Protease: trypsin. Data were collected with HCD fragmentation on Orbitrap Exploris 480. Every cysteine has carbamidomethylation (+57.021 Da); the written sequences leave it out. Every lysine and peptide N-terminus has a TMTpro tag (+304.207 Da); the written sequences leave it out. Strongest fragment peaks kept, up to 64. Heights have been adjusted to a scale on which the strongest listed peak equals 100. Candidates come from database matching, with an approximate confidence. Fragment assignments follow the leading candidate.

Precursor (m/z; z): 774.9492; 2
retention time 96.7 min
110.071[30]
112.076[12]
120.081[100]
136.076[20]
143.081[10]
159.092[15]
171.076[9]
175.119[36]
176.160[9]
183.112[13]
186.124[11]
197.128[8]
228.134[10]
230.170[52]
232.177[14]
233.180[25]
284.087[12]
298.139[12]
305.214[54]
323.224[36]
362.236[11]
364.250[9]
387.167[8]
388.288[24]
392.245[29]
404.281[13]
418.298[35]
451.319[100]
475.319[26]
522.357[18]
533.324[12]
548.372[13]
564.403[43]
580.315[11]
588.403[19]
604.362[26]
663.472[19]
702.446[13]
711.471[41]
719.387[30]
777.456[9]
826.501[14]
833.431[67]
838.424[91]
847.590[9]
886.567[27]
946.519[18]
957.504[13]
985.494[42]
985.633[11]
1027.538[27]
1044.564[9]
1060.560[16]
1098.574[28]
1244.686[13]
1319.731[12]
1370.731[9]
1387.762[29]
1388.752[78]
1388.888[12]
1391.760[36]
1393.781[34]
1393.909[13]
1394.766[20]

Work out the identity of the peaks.
120.08 → imm(F)
159.09 → imm(W)
305.21 → whole tag
364.25 → a1
392.25 → b1
451.32 → y1
564.40 → y2
711.47 → y3
826.50 → y4
838.42 → b4
957.50 → a5
985.49 → b5
1027.54 → y5-NH3
1044.56 → y5
1098.57 → b6

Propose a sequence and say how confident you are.
* SLW[+31.9898]DFLK, probability 0.90

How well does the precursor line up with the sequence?
The computed m/z is 774.9495; the error is therefore -0.4 ppm.

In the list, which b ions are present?
b1, b4, b5 and b6.

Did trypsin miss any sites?
Missed cleavages: none.